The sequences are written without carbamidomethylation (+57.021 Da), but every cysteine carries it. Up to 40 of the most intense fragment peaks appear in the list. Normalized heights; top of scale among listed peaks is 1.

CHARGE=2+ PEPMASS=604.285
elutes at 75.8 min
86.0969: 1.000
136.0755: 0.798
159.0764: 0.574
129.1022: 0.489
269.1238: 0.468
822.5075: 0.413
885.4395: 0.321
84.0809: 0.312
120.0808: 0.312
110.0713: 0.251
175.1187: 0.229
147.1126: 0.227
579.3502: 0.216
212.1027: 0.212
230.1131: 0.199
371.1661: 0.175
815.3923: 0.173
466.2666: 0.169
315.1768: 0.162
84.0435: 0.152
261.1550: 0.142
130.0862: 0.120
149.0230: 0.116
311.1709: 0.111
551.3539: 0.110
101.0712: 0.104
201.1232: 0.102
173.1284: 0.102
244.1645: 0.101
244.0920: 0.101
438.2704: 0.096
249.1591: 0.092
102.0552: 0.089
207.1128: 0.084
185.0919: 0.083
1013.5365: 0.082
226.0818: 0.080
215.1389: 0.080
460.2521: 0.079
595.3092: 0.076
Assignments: {"y1 +K": 147.1126, "y5": 595.3092, "y7 +GY": 815.3923, "b2 +TG": 159.0764, "b3 +A": 230.1131, "y1-H2O": 129.1022, "y1-NH3": 130.0862, "b3-H2O": 212.1027, "imm(K-NH3)": 84.0809, "imm(F)": 120.0808, "imm(Y)": 136.0755}
Candidate: TGAYGYSDFVK
Confidence in the match: 99%
Other candidates: nothing close
Modifications: none
Formula: C56H78N12O18
Observed mass: 1206.555 Da
Residues whose order the peaks leave open: T1-G2, G5-Y6, S7-V10

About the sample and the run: Species of origin: Schistosoma mansoni. Proteolysis: trypsin.